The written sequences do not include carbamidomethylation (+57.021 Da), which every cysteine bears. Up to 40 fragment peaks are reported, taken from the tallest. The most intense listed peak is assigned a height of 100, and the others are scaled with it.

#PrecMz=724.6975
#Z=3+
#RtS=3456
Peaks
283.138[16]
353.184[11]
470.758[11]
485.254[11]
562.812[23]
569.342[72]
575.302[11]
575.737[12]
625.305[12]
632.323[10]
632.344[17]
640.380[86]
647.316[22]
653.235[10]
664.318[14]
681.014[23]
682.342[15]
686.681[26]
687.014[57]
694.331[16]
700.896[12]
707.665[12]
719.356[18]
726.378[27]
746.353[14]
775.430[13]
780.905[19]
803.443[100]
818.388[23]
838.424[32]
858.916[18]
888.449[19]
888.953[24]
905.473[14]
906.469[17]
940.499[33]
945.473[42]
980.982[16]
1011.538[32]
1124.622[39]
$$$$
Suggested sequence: NPANTNCYILAHYAPSIPR
Reliability: confident
Modifications: only the fixed ones
Precursor error: +5.7 ppm
Intensity explained: 64%
Bonds covered: 12 of 18
Peptide ends: one end was not made by the enzyme
Peak annotations:
569.342  y5
640.380  y6
803.443  y7
940.499  y8
470.758  y8²⁺
1011.538  y9
1124.622  y10
562.812  y10²⁺
700.896  y12²⁺
780.905  y13²⁺
888.449  y15²⁺
945.473  y16²⁺
980.982  y17²⁺
686.681  y18³⁺
283.138  b3
485.254  int(LAHY)
687.014  y18³⁺+i
888.953  y15²⁺+i

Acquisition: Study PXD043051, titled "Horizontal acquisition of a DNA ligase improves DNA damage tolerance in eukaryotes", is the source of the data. The sample was obtained from Adineta vaga. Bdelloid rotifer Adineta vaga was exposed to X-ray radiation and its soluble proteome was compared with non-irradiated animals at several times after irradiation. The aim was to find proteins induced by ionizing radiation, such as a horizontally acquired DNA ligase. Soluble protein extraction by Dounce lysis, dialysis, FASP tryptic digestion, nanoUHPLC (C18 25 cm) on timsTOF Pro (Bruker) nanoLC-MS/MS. Sample details: material: whole animal soluble protein extract. Digest: trypsin. Data acquired on timsTOF Pro.